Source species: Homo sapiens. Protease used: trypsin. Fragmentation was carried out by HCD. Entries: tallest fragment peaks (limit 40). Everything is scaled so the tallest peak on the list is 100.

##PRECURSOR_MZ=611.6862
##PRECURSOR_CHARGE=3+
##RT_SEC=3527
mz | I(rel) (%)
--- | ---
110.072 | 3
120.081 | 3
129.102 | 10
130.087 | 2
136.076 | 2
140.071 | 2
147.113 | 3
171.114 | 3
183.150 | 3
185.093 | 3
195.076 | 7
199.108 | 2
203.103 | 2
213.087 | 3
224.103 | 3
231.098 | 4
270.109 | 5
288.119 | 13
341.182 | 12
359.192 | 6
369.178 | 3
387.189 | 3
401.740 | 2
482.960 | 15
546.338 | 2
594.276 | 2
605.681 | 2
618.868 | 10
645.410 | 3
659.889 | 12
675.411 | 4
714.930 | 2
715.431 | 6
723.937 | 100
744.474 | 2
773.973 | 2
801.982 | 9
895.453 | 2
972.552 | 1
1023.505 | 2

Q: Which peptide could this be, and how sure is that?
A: ETGVPIAGRHAVVVGRSK
Confidence in the match: very high

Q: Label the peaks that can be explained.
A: 110.072 is imm H, 129.102 is y1-H2O, 130.087 is y1-NH3, 147.113 is y1, 171.114 is internal-AV, 203.103 is a2, 213.087 is b2-H2O, 231.098 is b2, 270.109 is b3-H2O, 288.119 is b3, 359.192 is a4, 369.178 is b4-H2O, 387.189 is b4, 546.338 is y5, 605.681 is prec-H2O+++, 618.868 is y12++, 645.410 is y6, 675.411 is y13++, 714.930 is y14-H2O++, 715.431 is y14-NH3++, 723.937 is y14++, 744.474 is y7, 801.982 is y16++

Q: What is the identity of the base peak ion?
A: m/z 723.937 is due to y14++, that is, the last 14 residues (PIAGRHAVVVGRSK), charge 2+.

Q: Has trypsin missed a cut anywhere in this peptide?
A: The count is 2, after R9 and R16.

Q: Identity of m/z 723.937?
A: The signal at m/z 723.937 corresponds to y14++, namely the last 14 residues (PIAGRHAVVVGRSK), charge 2+.

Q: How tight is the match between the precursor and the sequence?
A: The m/z should be 611.6866 in theory, so the error is -0.7 ppm.